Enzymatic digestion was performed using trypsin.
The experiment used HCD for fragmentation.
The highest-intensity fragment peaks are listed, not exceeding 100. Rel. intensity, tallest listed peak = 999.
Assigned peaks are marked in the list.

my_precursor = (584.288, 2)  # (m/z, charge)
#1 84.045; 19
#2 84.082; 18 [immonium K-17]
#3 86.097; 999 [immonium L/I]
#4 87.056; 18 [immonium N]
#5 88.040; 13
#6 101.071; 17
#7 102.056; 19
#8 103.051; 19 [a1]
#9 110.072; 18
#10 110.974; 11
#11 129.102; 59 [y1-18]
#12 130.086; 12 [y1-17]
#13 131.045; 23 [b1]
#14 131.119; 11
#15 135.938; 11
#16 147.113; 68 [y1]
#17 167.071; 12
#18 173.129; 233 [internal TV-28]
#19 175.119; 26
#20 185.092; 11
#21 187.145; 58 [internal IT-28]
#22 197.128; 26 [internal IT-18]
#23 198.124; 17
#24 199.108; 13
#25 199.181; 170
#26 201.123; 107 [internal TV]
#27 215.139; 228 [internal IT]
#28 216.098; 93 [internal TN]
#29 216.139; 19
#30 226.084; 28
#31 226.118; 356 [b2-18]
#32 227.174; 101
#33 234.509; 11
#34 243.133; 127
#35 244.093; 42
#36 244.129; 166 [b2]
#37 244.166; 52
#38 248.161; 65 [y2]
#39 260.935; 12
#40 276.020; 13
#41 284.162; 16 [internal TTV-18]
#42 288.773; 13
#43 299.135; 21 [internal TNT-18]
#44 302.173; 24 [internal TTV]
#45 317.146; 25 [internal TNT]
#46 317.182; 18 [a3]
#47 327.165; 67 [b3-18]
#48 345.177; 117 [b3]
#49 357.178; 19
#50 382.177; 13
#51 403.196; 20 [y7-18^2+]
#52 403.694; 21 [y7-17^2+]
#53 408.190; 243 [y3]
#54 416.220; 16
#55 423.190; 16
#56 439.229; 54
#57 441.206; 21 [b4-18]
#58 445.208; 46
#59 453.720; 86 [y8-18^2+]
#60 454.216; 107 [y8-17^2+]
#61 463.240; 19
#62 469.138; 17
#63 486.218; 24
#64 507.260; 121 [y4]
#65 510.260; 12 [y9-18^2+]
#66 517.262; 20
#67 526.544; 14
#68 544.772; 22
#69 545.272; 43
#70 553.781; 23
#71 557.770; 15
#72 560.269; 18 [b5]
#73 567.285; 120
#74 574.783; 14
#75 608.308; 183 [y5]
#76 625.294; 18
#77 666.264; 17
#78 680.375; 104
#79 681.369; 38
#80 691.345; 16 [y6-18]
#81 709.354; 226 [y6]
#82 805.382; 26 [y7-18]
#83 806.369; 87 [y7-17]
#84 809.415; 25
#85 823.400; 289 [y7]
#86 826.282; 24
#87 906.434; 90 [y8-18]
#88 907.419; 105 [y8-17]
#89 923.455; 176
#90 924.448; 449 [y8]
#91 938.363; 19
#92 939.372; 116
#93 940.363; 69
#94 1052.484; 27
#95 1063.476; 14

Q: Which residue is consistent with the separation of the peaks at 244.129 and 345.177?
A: Gap: 101.048 | Match: threonine (T) | Residue mass: 101.048

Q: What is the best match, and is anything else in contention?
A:
* (carb)-SITNTTVC(cam)TK: very strong, 99%